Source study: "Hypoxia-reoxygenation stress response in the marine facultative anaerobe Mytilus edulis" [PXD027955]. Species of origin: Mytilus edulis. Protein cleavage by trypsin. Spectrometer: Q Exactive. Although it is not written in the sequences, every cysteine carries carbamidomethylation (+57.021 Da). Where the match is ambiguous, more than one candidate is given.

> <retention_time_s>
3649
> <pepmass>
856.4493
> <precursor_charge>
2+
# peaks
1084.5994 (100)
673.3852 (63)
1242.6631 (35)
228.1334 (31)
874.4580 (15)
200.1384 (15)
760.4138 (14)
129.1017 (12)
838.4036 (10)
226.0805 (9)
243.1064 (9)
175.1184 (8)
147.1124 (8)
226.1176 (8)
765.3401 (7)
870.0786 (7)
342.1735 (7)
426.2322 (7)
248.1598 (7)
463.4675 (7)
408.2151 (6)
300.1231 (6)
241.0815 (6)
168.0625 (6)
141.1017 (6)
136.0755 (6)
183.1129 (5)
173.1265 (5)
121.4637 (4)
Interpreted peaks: y10 = 1084.5994, y6 = 673.3852, y12 = 1242.6631, b2 = 228.1334, y8 = 874.4580, a2 = 200.1384, y7 = 760.4138, y1-H2O = 129.1017, int NQ = 243.1064, y1 = 147.1124, int PQ = 226.1176, b3 = 342.1735, int TPIN = 426.2322, y2 = 248.1598
Best match: NLNQGTPINSPQLSTK, very high
PTMs: none
Calculated mass: 1710.8901 Da
Precursor error: -3.5 ppm
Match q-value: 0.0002
Source protein: FGD5_6 (MEDL_29958, A0A8S3SDR0)
Protein's organism: Mytilus edulis
Stretches of unproven order: N1-L2, G5-T6, P7-I8, P11-S14